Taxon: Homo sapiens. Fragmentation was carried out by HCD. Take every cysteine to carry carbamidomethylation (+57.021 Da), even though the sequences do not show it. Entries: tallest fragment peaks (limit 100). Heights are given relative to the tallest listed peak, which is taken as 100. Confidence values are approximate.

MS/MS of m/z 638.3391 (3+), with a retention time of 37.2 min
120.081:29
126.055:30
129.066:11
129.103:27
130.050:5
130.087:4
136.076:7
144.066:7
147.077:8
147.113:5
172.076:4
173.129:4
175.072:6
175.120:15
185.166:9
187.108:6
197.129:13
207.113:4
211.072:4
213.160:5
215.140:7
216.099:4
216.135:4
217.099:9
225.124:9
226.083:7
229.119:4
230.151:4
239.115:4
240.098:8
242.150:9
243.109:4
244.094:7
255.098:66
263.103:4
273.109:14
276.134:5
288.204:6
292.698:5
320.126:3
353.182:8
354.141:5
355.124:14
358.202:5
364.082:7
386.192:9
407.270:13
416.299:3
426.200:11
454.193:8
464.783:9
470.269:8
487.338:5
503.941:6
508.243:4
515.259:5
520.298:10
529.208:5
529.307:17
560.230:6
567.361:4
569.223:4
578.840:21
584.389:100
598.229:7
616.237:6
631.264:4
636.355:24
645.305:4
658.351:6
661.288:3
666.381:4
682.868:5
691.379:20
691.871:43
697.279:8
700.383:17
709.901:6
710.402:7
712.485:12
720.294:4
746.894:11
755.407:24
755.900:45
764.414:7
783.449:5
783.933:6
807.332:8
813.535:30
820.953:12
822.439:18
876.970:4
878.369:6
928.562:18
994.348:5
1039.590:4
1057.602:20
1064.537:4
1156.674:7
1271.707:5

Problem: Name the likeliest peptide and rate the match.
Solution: [Acetyl]-TELQQDVEDTKPAKVLG
Confidence: probable

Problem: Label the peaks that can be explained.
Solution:
144.07: b1
216.10: QD-CO internal
244.09: QD internal
255.10: b2-H2O
273.11: b2
292.70: y6 2+
358.20: a3
386.19: b3
407.27: y8 2+
416.30: y4
464.78: y9 2+
487.34: y5
520.30: y10-H2O 2+
529.31: y10 2+
567.36: y6-NH3
578.84: y11 2+
584.39: y6
636.36: y12 2+
691.38: y13-H2O 2+
691.87: y13-NH3 2+
700.38: y13 2+
712.49: y7
755.41: y14-H2O 2+
755.90: y14-NH3 2+
764.41: y14 2+
813.54: y8
820.95: y15 2+
876.97: y16-NH3 2+
928.56: y9
1039.59: y10-H2O
1057.60: y10
1156.67: y11
1271.71: y12